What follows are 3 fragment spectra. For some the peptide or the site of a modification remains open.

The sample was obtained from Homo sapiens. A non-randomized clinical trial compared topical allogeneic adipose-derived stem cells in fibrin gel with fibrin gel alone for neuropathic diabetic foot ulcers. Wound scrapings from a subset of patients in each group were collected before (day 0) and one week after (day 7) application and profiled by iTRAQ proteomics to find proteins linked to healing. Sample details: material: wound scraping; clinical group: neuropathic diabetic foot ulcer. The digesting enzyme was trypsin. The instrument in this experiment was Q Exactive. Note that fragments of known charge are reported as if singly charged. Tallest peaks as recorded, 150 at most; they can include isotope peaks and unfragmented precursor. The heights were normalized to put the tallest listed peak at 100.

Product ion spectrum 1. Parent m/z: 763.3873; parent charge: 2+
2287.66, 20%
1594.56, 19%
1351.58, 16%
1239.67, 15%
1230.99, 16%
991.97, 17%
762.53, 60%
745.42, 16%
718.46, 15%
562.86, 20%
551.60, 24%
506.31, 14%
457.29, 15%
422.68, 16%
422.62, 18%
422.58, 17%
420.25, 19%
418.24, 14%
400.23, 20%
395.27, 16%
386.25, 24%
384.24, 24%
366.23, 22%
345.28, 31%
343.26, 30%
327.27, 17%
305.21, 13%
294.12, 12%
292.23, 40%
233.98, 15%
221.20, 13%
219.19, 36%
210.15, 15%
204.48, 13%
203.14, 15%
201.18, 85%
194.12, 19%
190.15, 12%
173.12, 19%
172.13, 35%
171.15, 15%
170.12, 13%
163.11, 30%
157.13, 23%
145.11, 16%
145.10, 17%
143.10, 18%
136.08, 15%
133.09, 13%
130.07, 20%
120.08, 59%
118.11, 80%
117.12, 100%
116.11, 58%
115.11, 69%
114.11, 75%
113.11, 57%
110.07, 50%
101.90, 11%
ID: RAATSPAPGPSDATAR
Probability: 0.60
Fragment ions: b4 = 400.23 | y4 = 418.24

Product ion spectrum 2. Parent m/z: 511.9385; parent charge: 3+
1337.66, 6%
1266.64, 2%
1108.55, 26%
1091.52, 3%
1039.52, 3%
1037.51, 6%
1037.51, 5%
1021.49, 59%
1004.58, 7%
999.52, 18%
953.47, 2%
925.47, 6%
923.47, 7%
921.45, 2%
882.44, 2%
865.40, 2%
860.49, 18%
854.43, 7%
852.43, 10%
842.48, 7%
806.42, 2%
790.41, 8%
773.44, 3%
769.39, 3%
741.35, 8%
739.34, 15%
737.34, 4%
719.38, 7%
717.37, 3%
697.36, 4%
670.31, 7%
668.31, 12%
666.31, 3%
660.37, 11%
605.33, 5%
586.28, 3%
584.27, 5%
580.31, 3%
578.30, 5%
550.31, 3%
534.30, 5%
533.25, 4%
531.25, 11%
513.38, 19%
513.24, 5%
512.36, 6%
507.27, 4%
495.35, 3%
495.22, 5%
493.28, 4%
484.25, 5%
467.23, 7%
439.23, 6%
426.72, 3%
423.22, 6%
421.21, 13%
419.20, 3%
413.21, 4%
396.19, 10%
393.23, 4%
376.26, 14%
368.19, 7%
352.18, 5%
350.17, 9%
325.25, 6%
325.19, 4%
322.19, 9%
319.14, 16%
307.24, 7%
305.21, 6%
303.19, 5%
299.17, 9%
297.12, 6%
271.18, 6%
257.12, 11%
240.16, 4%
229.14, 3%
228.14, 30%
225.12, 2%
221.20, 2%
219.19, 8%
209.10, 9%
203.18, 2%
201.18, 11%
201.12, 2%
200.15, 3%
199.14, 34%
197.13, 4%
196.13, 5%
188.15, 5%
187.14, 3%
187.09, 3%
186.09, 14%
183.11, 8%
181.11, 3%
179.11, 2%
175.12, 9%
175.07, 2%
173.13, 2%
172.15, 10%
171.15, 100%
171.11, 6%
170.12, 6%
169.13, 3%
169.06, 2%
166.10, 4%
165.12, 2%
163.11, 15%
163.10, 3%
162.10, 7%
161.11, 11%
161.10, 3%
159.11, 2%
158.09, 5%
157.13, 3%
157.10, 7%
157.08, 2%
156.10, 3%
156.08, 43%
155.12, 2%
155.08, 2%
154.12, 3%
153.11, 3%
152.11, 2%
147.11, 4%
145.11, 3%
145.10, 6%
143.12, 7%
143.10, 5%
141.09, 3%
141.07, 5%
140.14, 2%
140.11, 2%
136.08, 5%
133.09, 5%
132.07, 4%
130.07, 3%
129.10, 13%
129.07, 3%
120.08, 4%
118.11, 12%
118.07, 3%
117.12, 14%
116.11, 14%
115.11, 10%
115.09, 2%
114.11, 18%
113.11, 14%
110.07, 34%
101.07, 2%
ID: AVGVAGVAGEAGPPPER
Probability: 0.90
Error: -0.7 ppm | Cleavages seen: 4 of 16
Fragment ions: a2 = 143.12 | y1-NH3 = 158.09 | b2 = 171.11 | y1 = 175.12 | b3 = 228.14 | b3 13C = 229.14 | y8(2+) = 426.72 | y5-NH3 = 578.30 | y8 = 852.43

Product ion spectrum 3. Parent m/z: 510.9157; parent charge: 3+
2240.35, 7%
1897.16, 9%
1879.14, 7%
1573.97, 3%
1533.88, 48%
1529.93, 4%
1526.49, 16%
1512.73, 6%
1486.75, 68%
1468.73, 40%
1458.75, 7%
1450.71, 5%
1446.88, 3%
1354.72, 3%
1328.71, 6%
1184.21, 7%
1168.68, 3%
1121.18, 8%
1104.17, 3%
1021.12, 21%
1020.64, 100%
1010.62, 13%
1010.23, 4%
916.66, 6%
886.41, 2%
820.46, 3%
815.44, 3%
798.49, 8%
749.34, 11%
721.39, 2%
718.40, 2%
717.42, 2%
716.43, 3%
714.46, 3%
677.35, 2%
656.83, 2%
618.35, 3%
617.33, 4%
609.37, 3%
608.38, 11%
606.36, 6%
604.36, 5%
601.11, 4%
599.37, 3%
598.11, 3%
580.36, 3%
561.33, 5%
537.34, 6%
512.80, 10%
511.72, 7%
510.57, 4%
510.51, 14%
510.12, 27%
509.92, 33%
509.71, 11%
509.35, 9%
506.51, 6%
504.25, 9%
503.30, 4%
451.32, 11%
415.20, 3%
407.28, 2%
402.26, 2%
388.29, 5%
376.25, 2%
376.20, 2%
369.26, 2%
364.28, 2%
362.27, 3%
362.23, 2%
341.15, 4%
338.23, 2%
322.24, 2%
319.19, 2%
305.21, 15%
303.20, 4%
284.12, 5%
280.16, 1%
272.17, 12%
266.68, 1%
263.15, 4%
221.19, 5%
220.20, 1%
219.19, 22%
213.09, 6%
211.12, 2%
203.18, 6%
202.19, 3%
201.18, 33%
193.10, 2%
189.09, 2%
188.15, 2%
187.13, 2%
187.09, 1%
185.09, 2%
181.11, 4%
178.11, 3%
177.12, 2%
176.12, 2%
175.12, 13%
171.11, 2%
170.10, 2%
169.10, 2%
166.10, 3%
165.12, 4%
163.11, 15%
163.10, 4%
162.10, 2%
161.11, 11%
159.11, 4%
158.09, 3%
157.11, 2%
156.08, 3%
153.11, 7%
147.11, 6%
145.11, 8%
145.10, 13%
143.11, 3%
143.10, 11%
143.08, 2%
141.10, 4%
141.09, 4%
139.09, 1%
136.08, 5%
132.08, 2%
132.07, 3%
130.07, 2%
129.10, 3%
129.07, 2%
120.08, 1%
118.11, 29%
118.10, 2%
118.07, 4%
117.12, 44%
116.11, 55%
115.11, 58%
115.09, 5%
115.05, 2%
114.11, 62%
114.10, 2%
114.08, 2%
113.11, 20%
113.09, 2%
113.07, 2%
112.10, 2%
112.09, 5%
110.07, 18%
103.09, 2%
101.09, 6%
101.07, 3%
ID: SGQAAASQAGGARGDAR
Probability: 0.60
Fragment ions: immonium Q = 101.07 | immonium R-NH3 = 112.09 | y1-H2O = 157.11 | y1-NH3 = 158.09 | y1 = 175.12 | b5 = 415.20 | b11 = 886.41